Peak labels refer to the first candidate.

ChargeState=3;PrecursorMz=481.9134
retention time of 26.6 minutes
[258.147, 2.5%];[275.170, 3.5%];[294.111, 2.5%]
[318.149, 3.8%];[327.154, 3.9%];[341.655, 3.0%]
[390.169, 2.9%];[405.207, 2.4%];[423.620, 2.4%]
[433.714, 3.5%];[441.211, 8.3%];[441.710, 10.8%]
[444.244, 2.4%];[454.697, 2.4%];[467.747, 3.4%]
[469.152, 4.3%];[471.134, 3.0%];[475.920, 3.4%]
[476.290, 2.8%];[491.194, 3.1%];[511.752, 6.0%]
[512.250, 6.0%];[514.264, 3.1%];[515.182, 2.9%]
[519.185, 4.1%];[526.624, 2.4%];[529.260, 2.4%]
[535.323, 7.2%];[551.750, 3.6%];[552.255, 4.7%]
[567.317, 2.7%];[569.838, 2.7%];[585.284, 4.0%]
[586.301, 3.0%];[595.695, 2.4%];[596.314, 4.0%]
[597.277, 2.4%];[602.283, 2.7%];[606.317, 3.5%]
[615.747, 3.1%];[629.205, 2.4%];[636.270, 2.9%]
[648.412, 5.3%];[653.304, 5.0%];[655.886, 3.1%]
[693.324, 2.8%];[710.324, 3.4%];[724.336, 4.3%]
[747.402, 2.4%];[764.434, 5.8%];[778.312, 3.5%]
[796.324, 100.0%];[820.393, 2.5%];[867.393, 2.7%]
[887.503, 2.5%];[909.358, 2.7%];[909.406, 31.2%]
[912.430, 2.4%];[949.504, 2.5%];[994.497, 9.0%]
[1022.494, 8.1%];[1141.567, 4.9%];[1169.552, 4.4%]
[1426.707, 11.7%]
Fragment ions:
* 275.170 = y2 +QK
* 535.323 = y4 +LF
* 648.412 = y5 +I
* 552.255 = b4
* 796.324 = b6 +ED
* 909.406 = b7 +I
* 1022.494 = b8 +L
* 511.752 = b8++
* 1169.552 = b9 +F
* 585.284 = b9++
* 258.147 = y2-NH3
* 405.207 = b3-H2O
* 778.312 = b6-H2O
* 994.497 = a8
* 1141.567 = a9
* 512.250 = b8++ 13C
Top candidate: HREEEDILFQK
Match confidence: 0.99
Close rivals: nothing close
PTMs: none; Molecular formula: C63H98N18O21; Error: +2.1 ppm; Share of listed intensity explained: 54%; Bonds covered: 5 of 10; Precursor neutral mass: 1442.718 Da; Residues the ladder does not order: H1-E4, E5-D6, Q10-K11

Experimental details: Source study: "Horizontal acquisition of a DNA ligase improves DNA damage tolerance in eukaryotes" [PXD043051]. The sample analysed here came from Adineta vaga. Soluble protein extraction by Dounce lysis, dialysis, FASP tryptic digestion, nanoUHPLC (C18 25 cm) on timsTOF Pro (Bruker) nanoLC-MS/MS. The sample: material: whole animal soluble protein extract. Proteins were proteolysed with trypsin. Note that the instrument was timsTOF Pro.